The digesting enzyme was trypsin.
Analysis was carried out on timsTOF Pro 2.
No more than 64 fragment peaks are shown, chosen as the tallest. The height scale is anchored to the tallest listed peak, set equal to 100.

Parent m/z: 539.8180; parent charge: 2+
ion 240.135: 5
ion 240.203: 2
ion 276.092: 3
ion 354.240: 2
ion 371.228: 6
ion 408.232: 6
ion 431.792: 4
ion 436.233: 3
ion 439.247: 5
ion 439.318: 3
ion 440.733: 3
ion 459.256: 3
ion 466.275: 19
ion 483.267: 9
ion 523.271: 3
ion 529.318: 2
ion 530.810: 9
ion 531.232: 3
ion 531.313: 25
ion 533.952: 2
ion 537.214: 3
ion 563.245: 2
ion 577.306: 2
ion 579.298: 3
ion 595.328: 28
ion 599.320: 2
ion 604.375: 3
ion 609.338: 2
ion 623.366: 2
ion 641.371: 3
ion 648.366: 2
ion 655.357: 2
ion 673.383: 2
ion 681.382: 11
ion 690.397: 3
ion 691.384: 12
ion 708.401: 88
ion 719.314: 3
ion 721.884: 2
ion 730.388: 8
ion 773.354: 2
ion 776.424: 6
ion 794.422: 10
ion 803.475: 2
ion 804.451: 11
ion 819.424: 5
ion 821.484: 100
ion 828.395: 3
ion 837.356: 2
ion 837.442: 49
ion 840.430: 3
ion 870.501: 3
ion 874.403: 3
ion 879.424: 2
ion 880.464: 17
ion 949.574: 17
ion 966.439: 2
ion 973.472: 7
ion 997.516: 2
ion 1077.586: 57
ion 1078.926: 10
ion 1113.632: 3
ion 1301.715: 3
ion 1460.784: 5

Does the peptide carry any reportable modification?
Nope.

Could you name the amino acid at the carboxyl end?
Residue: arginine (R).

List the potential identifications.
#1 EKILEYKR: 99%

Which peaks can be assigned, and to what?
| m/z | ion |
|---|---|
| 240.135 | b2-H2O |
| 371.228 | b3 |
| 466.275 | y3 |
| 530.810 | precursor-H2O++ |
| 577.306 | y4-H2O |
| 690.397 | y5-H2O |
| 708.401 | y5 |
| 776.424 | b6 |
| 803.475 | y6-H2O |
| 804.451 | y6-NH3 |
| 821.484 | y6 |
| 949.574 | y7 |

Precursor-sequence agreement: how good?
The deviation from the calculated m/z of 539.8164 is +3.0 ppm.

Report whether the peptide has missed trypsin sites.
Yes, 2: after K2 and K7.

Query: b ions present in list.
b3 and b6.